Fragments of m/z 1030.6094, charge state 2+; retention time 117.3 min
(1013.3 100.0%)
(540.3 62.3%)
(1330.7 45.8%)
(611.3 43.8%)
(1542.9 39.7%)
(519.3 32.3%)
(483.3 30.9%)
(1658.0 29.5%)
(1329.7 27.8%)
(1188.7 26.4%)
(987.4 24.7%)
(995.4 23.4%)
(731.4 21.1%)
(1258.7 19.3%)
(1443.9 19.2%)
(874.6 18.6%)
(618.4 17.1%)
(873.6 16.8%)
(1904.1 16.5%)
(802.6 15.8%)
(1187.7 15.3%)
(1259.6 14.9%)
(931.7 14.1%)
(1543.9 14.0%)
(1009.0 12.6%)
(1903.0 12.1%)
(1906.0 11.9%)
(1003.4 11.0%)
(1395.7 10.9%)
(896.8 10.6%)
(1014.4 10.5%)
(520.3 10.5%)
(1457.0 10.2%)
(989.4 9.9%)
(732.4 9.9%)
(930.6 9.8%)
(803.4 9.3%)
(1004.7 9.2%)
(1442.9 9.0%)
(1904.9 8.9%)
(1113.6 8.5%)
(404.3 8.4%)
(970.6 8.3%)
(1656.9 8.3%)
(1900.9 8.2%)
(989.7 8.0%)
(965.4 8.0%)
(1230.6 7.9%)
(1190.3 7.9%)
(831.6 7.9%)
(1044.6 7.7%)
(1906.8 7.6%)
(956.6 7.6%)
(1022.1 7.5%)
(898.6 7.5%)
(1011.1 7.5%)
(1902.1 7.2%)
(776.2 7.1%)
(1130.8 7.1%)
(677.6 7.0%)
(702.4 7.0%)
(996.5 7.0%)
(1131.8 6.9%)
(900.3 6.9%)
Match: [TMTpro]-VDVIAAGSLVLLAIMDR (near certain, 99%)
Modifications: a TMTpro tag on the N-terminus | Precursor error: +0.3 ppm | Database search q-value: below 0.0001 | From protein: Exopolyphosphatase (KY5_3290c, A0A291Q9R7) | Species: Streptomyces formicae | Precursor neutral mass: 2059.204 Da | Order not shown by the fragments: G7-V10, L11-R17
Peaks accounted for:
831.6  y7
1187.7  y11
1258.7  y12
1329.7  y13
1442.9  y14
1656.9  y16
404.3  b1
519.3  b2
618.4  b3
731.4  b4
802.6  b5
873.6  b6
930.6  b7 or y8
520.3  b2 13C
732.4  b4 13C
803.4  b5 13C
1259.6  y12 13C

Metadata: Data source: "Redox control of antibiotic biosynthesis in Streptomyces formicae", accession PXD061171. The sample under study is from Streptomyces formicae. The peptides result from digestion with trypsin. The instrument in this experiment was Orbitrap Eclipse; ions were fragmented by CID. Fragment m/z values are accurate only to about 0.5.